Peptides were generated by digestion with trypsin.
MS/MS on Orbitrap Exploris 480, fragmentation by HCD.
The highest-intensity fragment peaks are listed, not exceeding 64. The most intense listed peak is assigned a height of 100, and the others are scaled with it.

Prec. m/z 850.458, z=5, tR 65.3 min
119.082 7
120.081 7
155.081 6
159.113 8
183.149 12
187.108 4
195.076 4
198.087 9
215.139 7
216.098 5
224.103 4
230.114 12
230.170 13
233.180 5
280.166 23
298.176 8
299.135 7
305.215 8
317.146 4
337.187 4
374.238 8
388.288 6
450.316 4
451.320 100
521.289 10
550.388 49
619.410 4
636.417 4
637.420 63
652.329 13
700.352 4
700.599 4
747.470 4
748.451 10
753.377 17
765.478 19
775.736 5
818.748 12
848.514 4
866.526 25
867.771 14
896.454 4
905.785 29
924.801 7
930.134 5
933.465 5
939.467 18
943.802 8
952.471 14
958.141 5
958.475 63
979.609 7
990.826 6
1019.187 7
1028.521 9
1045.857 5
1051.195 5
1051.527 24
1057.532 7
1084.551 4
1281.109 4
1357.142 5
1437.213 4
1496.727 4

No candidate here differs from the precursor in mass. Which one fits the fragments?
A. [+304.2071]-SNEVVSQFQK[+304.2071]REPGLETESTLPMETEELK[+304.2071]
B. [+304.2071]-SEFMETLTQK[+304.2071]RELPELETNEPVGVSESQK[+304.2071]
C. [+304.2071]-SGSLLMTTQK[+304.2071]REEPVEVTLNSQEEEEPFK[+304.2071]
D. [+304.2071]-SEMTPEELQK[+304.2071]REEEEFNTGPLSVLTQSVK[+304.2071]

[+304.2071]-SEMTPEELQK[+304.2071]REEEEFNTGPLSVLTQSVK[+304.2071], listed as D. Series b and y, matched ions: 1 for A, 2 for B, 1 for C and 19 for D.

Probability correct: 99%
Peak annotations: {"451.320": "y1", "550.388": "y2", "637.420": "y3", "765.478": "y4", "866.526": "y5", "979.609": "y6", "521.289": "b2", "652.329": "b3", "753.377": "b4", "775.736": "b14 3+", "818.748": "b15 3+", "867.771": "b16 3+", "905.785": "b17 3+", "939.467": "b18 3+", "1437.213": "b19 2+", "958.475": "b19 3+", "990.826": "b20 3+", "1028.521": "b21 3+", "1057.532": "b22 3+", "619.410": "y3-H2O", "747.470": "y4-H2O", "748.451": "y4-NH3", "374.238": "y4-H2O 2+", "848.514": "y5-H2O", "155.081": "int(GP)", "159.113": "int(SV-CO)", "187.108": "int(SV)", "198.087": "int(NT-H2O)", "215.139": "int(LT)", "216.098": "int(NT)", "230.114": "int(TQ)", "280.166": "int(PLS-H2O)", "298.176": "int(PLS)", "299.135": "int(TQS-H2O)", "317.146": "int(TQS)", "120.081": "immonium F", "305.215": "whole tag"}